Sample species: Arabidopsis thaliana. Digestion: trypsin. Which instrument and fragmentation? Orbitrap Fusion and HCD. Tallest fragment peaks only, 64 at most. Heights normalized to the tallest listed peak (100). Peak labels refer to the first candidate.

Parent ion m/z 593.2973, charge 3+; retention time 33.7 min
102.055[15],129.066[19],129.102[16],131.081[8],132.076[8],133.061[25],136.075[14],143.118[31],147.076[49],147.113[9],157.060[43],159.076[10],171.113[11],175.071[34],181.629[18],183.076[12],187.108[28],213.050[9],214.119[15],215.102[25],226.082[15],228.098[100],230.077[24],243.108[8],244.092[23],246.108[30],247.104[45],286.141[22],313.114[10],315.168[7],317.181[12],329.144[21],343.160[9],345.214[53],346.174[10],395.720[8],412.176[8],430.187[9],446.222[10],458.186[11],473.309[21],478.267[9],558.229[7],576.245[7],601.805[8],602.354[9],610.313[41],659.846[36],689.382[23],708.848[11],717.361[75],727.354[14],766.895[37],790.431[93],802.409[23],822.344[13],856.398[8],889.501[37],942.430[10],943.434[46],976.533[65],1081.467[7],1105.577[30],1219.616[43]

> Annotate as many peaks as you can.
b(3)-18	228.098
y(7)	790.431
y(13)^2+	717.361
y(9)	976.533
y(3)	345.214
a(2)	147.076
y(11)	1219.616
b(2)-18	157.060
y(11)^2+	610.313
y(8)	889.501
y(14)^2+	766.895
y(12)^2+	659.846
b(2)	175.071
internal AV-28	143.118
b(3)	246.108
y(10)	1105.577
internal SV	187.108
internal VD	215.102
internal NE	244.092
y(6)	689.382
y(15)^2+	802.409
internal AVD	286.141
y(4)	473.309
internal DVN	329.144
y(1)-18	129.102
internal NE-18	226.082
E immonium	102.055
internal VN	214.119
internal DVNE	458.186
internal AV	171.113
y(13)-17^2+	708.848
internal TSEK	446.222
internal SA	159.076
internal VNE	343.160
y(1)	147.113
y(5)	602.354
internal SA-28	131.081
y(11)-17^2+	601.805
y(7)^2+	395.720

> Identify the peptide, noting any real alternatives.
- SSAVDVNESVTSEKPTK [confident, 99%]